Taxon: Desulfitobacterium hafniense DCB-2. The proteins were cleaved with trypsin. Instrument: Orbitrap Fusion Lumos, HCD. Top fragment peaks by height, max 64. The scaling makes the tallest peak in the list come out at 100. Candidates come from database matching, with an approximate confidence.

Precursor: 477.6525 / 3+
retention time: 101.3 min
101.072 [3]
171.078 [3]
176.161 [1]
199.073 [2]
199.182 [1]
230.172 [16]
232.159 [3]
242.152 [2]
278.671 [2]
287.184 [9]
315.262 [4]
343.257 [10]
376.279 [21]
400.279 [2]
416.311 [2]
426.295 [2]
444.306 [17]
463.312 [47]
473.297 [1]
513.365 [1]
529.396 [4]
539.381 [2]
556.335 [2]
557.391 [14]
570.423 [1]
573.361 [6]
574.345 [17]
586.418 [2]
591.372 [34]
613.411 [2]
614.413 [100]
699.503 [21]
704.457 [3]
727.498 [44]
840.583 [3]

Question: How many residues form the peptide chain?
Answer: The peptide is 9 residues long.

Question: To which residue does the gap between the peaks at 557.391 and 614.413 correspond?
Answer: Here the gap is 57.022, a match for glycine (G) with its residue mass of 57.021.

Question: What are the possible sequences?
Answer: {"(tmt)-LTLGLIQSK(tmt)": "very high, 99%"}

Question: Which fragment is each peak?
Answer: 101.072 is imm Q, 230.172 is intact tag, 232.159 is y2++, 242.152 is internal IQ, 287.184 is y3-H2O++, 315.262 is a1, 343.257 is b1, 376.279 is y1, 416.311 is a2, 426.295 is b2-H2O, 444.306 is b2, 463.312 is y2, 529.396 is a3, 539.381 is b3-H2O, 557.391 is b3, 573.361 is y3-H2O, 574.345 is y3-NH3, 586.418 is a4, 591.372 is y3, 614.413 is b4, 699.503 is a5, 704.457 is y4, 727.498 is b5, 840.583 is b6